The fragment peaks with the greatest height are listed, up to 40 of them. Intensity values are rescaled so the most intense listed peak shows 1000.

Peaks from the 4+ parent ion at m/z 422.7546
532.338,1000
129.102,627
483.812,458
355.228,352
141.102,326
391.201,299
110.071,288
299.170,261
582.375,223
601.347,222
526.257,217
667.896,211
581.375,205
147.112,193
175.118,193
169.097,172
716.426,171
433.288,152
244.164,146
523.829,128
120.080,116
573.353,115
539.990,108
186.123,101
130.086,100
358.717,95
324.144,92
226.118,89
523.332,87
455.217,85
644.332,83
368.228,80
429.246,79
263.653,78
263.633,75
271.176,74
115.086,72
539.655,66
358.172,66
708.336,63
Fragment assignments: y1 at 175.118, y5 at 581.375, y7++ at 433.288, y8++ at 483.812, y9++ at 532.338, y9+++ at 355.228, y12++ at 667.896, b2 at 169.097, b3 at 226.118, b6 at 526.257, b6++ at 263.633, y2-NH3 at 271.176, y9-H2O++ at 523.332, y9-NH3++ at 523.829, a2 at 141.102, internal-GK at 186.123, internal-GKGD at 358.172
Candidate sequences:
- (+26.02)-AAGKGDVPTKRPPVLR, more likely than not
Precursor neutral mass: 1686.989 Da

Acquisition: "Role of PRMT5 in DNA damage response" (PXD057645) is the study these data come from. Organism(s): Homo sapiens. Sample details: treatment: untreated. Proteins were subjected to digestion with trypsin. Run on Orbitrap Exploris 240, fragmented with HCD.